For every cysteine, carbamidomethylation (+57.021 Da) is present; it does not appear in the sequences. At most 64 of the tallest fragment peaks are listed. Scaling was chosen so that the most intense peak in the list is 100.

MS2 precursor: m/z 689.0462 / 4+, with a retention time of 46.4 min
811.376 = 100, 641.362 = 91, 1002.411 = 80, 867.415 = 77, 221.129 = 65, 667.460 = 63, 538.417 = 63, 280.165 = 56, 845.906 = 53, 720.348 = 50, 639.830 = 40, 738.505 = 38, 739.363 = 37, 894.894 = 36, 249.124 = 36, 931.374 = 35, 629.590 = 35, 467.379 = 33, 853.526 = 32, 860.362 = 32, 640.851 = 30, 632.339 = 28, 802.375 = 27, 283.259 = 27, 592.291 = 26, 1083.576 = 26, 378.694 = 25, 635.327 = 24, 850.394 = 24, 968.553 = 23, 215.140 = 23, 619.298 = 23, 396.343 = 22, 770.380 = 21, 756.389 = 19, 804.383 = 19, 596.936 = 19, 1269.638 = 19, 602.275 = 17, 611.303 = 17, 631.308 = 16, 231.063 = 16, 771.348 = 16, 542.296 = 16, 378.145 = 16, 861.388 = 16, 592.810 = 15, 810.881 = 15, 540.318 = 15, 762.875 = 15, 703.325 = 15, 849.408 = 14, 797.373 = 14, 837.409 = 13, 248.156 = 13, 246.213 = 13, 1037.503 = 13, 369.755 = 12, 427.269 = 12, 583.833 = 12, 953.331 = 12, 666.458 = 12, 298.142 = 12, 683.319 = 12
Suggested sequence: FTDK(+4)DQQPS(ph)GS(ph)EGEDDDAEAALK(+4)K(+4)
P(correct): 0.99
Modifications: a SILAC label on K4, phosphorylation on S9, phosphorylation on S11, a SILAC label on K23 and a SILAC label on K24
Calculated mass: 2752.1543 Da
Precursor mass error: +0.5 ppm
Intensity explained: 44%
Bond coverage: 14 of 23
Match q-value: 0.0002
Protein: THUMP domain-containing protein 1 (THUMPD1, Q9NXG2)
Location: 78-101
Neutral mass: 2752.156 Da
Assigned peaks: [(221.129, "a(2)"), (231.063, "internal-DD"), (246.213, "internal-LK(+4)"), (248.156, "internal-DK(+4)"), (249.124, "b(2)"), (283.259, "y(2)"), (369.755, "y(7)(2+)"), (396.343, "y(3)"), (427.269, "y(8)(2+)"), (467.379, "y(4)"), (538.417, "y(5)"), (542.296, "y(10)(2+)"), (611.303, "b(5)"), (629.590, "y(17)(3+)"), (635.327, "y(12)(2+)"), (667.460, "y(6)"), (738.505, "y(7)"), (739.363, "b(6)"), (762.875, "y(15)-H3PO4(2+)"), (849.408, "b(7)-H2O"), (850.394, "b(7)-NH3"), (853.526, "y(8)"), (867.415, "b(7)"), (894.894, "y(17)-H3PO4(2+)"), (968.553, "y(9)"), (1083.576, "y(10)"), (1269.638, "y(12)")]

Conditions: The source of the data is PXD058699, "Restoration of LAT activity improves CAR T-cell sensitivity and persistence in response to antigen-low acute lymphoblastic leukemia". Sample origin: Homo sapiens. Experimental condition: strain: Jurkat (CD22BBz CAR clone) co-incubated with NALM6; material: cells; time: 15 min co-incubation; extract: phosphopeptides (TiO2 and Fe-NTA enrichment); fraction: high pH fraction 6. The peptides result from digestion with trypsin. Acquired on Q Exactive HF-X with HCD.